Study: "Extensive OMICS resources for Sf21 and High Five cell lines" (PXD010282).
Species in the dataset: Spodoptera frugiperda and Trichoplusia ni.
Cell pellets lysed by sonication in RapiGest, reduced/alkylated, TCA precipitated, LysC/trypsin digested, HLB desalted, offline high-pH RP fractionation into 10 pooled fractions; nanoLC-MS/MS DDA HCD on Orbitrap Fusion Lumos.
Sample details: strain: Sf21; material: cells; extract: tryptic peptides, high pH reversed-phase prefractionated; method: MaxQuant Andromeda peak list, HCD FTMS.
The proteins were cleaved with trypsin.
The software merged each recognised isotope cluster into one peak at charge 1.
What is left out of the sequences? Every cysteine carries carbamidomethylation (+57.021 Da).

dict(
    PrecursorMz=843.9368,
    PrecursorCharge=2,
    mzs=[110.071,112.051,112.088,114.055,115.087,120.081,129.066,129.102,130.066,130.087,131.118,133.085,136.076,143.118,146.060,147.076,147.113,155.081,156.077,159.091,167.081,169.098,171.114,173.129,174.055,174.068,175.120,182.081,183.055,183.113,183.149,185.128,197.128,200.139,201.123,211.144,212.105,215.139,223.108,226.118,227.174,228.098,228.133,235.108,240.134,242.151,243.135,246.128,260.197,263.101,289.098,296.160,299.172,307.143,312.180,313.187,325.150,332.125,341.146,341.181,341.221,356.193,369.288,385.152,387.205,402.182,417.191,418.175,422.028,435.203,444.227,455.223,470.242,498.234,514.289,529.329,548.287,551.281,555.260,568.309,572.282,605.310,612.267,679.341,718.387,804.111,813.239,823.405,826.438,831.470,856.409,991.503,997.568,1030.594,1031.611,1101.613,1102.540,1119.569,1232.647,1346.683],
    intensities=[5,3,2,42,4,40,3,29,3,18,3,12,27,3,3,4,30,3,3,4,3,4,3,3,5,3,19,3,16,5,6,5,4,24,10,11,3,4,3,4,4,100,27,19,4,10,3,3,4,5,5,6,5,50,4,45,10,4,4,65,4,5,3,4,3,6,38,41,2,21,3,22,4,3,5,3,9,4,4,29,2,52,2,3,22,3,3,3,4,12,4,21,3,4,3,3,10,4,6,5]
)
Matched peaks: 114.055 is b1, 129.102 is y1-18, 130.087 is y1-17, 143.118 is internal LG-28, 147.113 is y1, 171.114 is internal LG, 200.139 is internal NI-28, 227.174 is internal LL, 228.098 is b2, 228.133 is internal NI, 242.151 is internal LQ, 289.098 is internal QC, 299.172 is internal GIQ, 307.143 is y2, 313.187 is a3, 341.181 is b3, 341.221 is internal INL, 356.193 is internal NLQ, 387.205 is internal CLL, 402.182 is internal LQC, 417.191 is y3-18, 418.175 is y3-17, 435.203 is y3, 444.227 is internal CLLG, 455.223 is b4, 548.287 is y4, 551.281 is b5-17, 568.309 is b5, 605.310 is y5, 679.341 is b6-17, 718.387 is y6, 831.470 is y7, 856.409 is b7, 991.503 is y8, 1102.540 is y9-17, 1119.569 is y9, 1232.647 is y10, 1346.683 is y11
Top candidate: [Acetyl]-ANINLQCLLGIQCK 0.99
Modified residues: acetylation on the N-terminus; Chemical formula: C71H123N21O22S2; Calculated mass: 1685.8593 Da; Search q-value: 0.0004; Species: Spodoptera frugiperda